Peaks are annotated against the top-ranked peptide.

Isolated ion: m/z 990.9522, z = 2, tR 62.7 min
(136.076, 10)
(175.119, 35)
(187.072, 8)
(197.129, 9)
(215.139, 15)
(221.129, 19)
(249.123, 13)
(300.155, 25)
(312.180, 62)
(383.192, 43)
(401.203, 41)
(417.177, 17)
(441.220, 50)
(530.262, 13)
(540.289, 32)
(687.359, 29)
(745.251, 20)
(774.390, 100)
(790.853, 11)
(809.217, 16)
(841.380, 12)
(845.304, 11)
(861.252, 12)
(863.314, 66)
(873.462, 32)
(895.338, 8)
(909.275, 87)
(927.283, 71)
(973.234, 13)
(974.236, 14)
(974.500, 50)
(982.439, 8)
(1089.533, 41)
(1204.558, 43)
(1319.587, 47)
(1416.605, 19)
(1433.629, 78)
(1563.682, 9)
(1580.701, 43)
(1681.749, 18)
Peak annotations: 175.119 [y1]; 312.180 [y2]; 441.220 [y3]; 540.289 [y4]; 687.359 [y5]; 774.390 [y6]; 873.462 [y7]; 974.500 [y8]; 1089.533 [y9]; 1204.558 [y10]; 1319.587 [y11]; 1433.629 [y12]; 1580.701 [y13]; 790.853 [y13^2+]; 1681.749 [y14]; 841.380 [y14^2+]; 187.072 [b2]; 300.155 [b3]; 401.203 [b4]; 1416.605 [y12-17]; 1563.682 [y13-17]; 383.192 [b4-18]; 530.262 [b5-18]; 982.439 [precursor-17^2+]; 197.129 [IT-18 internal]; 215.139 [IT internal]; 221.129 [TF-28 internal]; 249.123 [TF internal]
Proposed peptide: AN[Deamidated]ITFNDN[Deamidated]DTVSFVEHR (high)
Bond coverage: 15 of 16
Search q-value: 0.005
Source protein: Scavenger receptor class B member 1 (SCARB1, Q60417)
Position in protein: 101-117
Protein's organism: Cricetulus griseus
Observed mass: 1979.890 Da
Order not shown by the fragments: A1-N2

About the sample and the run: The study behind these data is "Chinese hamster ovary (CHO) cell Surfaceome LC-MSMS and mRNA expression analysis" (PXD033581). Organism(s): Cricetulus griseus. The sample: strain: CHO cells; material: cells; extract: cell surface capture N-glycopeptides (biotin hydrazide, streptavidin, PNGaseF release). Digest: trypsin. Acquisition was done on Q Exactive HF-X.